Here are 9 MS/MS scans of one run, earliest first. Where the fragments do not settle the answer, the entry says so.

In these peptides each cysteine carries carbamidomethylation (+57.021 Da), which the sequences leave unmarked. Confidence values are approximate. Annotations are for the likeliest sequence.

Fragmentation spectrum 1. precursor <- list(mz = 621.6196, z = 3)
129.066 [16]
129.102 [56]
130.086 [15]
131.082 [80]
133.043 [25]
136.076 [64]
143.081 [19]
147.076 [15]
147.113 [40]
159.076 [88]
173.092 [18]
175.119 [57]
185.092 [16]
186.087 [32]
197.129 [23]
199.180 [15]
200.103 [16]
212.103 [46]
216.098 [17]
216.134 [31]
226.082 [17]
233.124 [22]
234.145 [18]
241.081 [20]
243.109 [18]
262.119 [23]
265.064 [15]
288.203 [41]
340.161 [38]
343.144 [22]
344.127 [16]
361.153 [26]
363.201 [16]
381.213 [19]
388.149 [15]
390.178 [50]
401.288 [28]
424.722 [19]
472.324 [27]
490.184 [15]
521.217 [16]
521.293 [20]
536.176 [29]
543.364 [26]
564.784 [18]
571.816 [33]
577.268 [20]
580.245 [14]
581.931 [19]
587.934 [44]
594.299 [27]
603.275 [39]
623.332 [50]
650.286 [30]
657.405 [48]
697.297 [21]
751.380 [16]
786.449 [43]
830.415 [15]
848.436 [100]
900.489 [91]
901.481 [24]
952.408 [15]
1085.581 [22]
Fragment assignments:
848.436  y8
159.076  b2
131.082  a2
129.102  y1-H2O
147.113  y1
340.161  QPN internal
594.299  y11^2
521.293  y5
424.722  y8^2
751.380  y7
130.086  y1-NH3
Sequence: SADDTGQPNQPTESSSIK at M+1
Est. probability: 90%
PTMs: none
Chemical formula: C74H120N22O34
Calculated monoisotopic mass: 1860.8337 Da
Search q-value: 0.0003

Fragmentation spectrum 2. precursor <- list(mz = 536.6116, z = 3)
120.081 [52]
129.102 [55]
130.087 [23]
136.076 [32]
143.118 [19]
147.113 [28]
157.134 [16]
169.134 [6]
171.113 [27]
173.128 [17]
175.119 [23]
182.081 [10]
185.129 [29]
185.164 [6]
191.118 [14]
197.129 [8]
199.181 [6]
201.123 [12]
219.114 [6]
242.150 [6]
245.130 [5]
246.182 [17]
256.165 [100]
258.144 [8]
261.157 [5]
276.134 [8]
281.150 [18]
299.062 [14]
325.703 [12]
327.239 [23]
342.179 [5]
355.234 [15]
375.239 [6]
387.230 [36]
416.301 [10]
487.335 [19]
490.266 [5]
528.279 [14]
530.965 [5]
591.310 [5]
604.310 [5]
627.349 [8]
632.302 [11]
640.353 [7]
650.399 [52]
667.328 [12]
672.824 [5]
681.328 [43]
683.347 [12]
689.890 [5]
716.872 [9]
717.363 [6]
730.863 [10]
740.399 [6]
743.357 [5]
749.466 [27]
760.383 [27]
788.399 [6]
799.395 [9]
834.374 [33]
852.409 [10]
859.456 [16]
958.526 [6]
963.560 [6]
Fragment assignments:
129.102  y1-H2O
120.081  imm. F
681.328  b11^2
387.230  y6^2
834.374  b7
147.113  y1
130.087  y1-NH3
246.182  y2
528.279  IREE internal
730.863  b12^2
Sequence: RQASFEDIREEVK at M+1
Est. probability: 55%
Also possible: something else (45%)

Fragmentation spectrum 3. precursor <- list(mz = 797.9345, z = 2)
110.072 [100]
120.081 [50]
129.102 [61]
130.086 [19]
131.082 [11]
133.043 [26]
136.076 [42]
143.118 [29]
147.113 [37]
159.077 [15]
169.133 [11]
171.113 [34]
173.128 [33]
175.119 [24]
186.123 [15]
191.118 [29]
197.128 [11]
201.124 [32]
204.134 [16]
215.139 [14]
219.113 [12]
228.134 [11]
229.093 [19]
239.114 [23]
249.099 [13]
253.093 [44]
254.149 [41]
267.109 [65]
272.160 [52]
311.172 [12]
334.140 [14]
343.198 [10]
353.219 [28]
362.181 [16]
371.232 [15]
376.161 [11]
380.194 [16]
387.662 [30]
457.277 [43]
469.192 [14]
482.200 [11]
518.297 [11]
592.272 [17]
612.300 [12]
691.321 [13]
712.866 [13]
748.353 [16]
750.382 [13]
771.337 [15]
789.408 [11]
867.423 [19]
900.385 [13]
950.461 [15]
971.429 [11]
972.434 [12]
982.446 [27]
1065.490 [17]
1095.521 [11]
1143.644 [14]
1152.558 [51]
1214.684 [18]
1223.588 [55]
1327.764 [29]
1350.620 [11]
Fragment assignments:
110.072  imm. H
267.109  b2
129.102  y1-H2O
147.113  y1
1327.764  y12
239.114  a2
130.086  y1-NH3
1214.684  y11
380.194  b3
362.181  b3-H2O
1143.644  y10
249.099  b2-H2O
Sequence: HEIATLNNQIEALK at M+1
Est. probability: 75%
Also possible: something else (25%)

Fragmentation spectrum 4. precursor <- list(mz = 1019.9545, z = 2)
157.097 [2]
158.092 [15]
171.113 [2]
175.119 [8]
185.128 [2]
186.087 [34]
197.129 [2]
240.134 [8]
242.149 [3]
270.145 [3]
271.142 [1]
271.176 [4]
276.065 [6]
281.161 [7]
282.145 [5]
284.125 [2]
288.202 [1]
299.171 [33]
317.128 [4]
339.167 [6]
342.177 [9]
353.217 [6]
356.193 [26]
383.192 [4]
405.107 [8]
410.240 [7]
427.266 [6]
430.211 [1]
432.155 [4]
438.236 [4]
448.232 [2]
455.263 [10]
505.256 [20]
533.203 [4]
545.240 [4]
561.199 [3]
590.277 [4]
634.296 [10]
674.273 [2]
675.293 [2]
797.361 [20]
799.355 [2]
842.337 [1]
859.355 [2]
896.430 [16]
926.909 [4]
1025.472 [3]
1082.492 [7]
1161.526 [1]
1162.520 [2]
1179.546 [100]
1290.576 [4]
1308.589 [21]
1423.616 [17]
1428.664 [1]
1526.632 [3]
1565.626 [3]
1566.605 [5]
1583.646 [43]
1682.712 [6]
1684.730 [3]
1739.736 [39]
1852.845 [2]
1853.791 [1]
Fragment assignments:
1179.546  y10
1583.646  y13
1739.736  y15
186.087  b2
299.171  b3
356.193  b4
1308.589  y11
797.361  y6
505.256  y4
1423.616  y12
896.430  y7
158.092  a2
455.263  b5
634.296  y5
405.107  CDE internal
175.119  y1
1082.492  y9
281.161  b3-H2O
276.065  CD internal
427.266  a5
1682.712  y14
339.167  b4-NH3
282.145  b3-NH3
271.176  a3
1290.576  y11-H2O
432.155  GVCD internal
438.236  b5-NH3
590.277  y10^2
317.128  GVC internal
383.192  PGEV internal
926.909  y16^2
242.149  AIG internal
1025.472  y8
1565.626  y13-H2O
1162.520  y10-NH3
157.097  GV internal
859.355  b8
171.113  IG internal
284.125  EPG internal
185.128  AI internal
448.232  y3
842.337  b8-NH3
1161.526  y10-H2O
288.202  y2
430.211  IGVC internal
Sequence: NAIGVCDEPGEVYEGCIR at M+1
Est. probability: 99%
PTMs: only the fixed ones
Chemical formula: C84H132N24O31S2
Calculated monoisotopic mass: 2036.8932 Da
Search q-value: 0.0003

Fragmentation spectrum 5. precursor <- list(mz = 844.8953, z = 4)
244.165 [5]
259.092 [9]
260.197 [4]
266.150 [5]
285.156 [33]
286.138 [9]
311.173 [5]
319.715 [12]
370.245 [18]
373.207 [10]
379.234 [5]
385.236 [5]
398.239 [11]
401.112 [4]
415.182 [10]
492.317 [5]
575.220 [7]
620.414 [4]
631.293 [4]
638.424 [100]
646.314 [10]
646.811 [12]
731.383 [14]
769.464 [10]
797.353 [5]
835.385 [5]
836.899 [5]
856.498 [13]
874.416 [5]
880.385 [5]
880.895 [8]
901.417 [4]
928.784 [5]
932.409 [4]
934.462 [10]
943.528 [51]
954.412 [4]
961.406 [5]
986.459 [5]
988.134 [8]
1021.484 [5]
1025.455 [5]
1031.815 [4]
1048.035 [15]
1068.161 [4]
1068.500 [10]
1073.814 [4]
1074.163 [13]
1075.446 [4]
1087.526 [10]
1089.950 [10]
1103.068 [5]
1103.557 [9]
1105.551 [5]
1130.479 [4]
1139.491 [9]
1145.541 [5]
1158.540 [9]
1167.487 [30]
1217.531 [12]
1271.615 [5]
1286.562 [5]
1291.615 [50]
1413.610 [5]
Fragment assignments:
638.424  y6
943.528  y9
285.156  QGV internal
1167.487  b21^2
856.498  y8
319.715  y6^2
934.462  y26^3
769.464  y7
415.182  b4
286.138  b3
492.317  PPALL internal
379.234  PPAL internal
266.150  PPA internal
385.236  y7^2
1103.068  y21^2
260.197  y2
Sequence: GVEECPTCHTPVGCIHAENQGVSSMPPALLK at M+1
Est. probability: 90%
PTMs: only the fixed ones
Chemical formula: C141H227N41O47S4
Calculated monoisotopic mass: 3374.5516 Da
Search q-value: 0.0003

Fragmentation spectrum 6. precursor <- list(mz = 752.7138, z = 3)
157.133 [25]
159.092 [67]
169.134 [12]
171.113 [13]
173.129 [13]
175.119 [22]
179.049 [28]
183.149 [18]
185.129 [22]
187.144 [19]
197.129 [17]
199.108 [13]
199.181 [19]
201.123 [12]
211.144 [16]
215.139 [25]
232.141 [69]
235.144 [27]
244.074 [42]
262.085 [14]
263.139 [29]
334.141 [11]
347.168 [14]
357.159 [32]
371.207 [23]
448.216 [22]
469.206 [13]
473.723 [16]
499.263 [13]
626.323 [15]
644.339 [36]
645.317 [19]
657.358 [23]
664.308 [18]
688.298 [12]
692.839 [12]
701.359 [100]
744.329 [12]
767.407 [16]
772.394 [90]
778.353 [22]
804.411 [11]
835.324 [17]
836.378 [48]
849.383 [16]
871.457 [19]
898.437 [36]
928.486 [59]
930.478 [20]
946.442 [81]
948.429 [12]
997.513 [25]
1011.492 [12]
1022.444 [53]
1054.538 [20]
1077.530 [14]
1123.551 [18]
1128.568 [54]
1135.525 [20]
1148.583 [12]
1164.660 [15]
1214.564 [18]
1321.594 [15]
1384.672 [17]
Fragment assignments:
701.359  y7
772.394  y8
232.141  y2
159.092  imm. W
928.486  y10
898.437  b7
644.339  y6
997.513  b8
175.119  y1
448.216  y4
1054.538  b9
871.457  y9
1214.564  b10
183.149  PI-CO internal
197.129  PV internal
1384.672  b12
211.144  PI internal
626.323  y6-H2O
347.168  y3
199.108  TP internal
171.113  LG internal
499.263  b8^2
173.129  VT-CO internal
692.839  b12^2
169.134  PV-CO internal
688.298  b5
201.123  VT internal
Sequence: WDRETPIVGCLGVAGPVTN[Deamidated]GR at M+1
Est. probability: 75%
Also possible: something else (25%)

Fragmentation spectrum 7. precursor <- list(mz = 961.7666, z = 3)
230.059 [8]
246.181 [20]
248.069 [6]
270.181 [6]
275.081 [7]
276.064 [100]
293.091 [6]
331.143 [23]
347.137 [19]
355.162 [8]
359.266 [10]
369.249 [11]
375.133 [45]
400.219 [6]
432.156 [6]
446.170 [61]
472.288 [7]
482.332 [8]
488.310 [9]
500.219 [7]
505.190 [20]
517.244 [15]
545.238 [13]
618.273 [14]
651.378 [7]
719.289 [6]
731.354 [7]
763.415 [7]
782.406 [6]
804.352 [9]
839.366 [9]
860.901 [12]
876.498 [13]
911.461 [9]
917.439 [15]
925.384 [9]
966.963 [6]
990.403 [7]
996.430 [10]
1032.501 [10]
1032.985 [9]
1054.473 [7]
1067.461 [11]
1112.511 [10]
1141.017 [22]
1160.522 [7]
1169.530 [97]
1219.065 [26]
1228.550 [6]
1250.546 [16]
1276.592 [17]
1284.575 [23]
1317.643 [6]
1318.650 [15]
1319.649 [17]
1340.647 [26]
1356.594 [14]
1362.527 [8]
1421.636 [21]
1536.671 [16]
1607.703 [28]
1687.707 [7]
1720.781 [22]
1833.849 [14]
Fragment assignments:
276.064  CD internal
1169.530  y21^2
446.170  b4
375.133  VCD internal
1607.703  y14
1219.065  y22^2
331.143  b3
1284.575  y11
1141.017  y20^2
1720.781  y15
1421.636  y12
246.181  y2
1276.592  y23^2
1536.671  y13
517.244  a5
917.439  y16^2
1356.594  y24^2
1833.849  y16
545.238  b5
860.901  y15^2
1032.501  y18^2
359.266  y3
1112.511  y19^2
804.352  y14^2
488.310  y4
911.461  y7
1160.522  y21-H2O^2
275.081  GGC internal
651.378  y5
966.963  y17^2
782.406  y6
432.156  CDVG internal
248.069  CD-CO internal
Sequence: AVCDVGGCMVIIADHGNSDEMYEIVK at M+1
Est. probability: 99%
PTMs: only the fixed ones
Chemical formula: C120H192N32O42S4
Calculated monoisotopic mass: 2881.2755 Da
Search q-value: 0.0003

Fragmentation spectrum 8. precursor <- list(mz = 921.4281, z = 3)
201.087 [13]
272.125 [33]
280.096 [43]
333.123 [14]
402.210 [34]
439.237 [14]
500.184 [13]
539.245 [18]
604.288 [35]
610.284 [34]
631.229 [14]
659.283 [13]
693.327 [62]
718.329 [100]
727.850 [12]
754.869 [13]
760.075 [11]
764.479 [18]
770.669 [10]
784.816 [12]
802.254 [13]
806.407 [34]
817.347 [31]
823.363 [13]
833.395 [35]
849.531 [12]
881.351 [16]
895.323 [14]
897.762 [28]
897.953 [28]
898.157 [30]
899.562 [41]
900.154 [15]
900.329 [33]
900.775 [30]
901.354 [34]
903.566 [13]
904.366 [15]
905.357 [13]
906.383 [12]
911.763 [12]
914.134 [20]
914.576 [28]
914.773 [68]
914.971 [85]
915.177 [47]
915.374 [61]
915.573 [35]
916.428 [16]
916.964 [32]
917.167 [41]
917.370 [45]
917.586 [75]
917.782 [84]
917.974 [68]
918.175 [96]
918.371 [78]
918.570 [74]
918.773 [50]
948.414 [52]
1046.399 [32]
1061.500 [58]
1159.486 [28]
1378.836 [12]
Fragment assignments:
1061.500  y10-H3PO4
948.414  y9-H3PO4
604.288  y6-H3PO4
833.395  y8-H3PO4
402.210  y4-H3PO4
272.125  b3
1046.399  y9
817.347  b8
1159.486  y10
916.428  b9
631.229  y5
659.283  b6
201.087  b2
500.184  y4
Sequence: AEAMQQSAVVSSLTSILDTQAMSAS[Phospho]R
Est. probability: 50%
Also possible: AEAMQQSAVVSSLTSILDTQAMS[Phospho]ASR (35%)
The site of the modification is ambiguous.

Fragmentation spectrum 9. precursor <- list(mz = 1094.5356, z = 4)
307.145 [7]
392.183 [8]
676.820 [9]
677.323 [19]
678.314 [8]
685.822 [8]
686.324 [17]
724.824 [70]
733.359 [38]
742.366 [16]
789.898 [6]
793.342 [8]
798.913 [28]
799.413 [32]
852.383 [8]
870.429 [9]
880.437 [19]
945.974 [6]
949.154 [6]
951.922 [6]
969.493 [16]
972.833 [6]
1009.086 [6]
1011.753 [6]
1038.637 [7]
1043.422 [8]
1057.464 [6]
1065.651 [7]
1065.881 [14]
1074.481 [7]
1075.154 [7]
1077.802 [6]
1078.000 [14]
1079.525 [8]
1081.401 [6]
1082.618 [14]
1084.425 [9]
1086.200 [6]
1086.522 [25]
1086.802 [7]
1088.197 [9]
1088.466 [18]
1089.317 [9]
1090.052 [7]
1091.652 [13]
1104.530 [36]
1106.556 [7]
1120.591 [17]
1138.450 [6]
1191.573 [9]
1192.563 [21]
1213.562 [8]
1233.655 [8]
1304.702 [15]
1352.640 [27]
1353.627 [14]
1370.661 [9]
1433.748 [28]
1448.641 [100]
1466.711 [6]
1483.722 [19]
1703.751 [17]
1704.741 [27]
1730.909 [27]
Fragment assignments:
1448.641  y12
724.824  y12^2
1104.530  y9
1704.741  y15 M+1
1352.640  b13-H2O
1086.522  y9-H2O
1483.722  b14
1703.751  y15
969.493  b9
1353.627  b13-NH3
1191.573  y10
1370.661  b13
870.429  b8
852.383  y15^2
392.183  YEV internal
678.314  y5
793.342  y6
1079.525  b10-H2O
307.145  y2
1466.711  b14-NH3
Sequence: LPTATEQEVQDGTLLYEVIVENLNPSAPCSPTLDEELCK at M+2
Est. probability: 85%
Also possible: something else (15%)
PTMs: only the fixed ones
Chemical formula: C188H302N46O69S2
Calculated monoisotopic mass: 4372.0978 Da
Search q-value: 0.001

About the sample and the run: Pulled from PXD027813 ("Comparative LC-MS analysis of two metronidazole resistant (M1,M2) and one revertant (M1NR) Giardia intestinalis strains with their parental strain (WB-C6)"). Sample from Giardia lamblia ATCC 50803. Trophozoites grown to 80% confluence in TYI-S-33, PBS-washed pellets lysed in octyl glucopyranoside/6 M urea, reduced, alkylated, on-filter trypsin digest; label-free 150 min C18 reversed-phase gradient on Q Exactive Plus Orbitrap. Sample details: material: trophozoite cells; medium: TYI-S-33; strain: WB-C6; genotype: parental, metronidazole sensitive. The digestion used trypsin. Setup: Q Exactive Plus, HCD.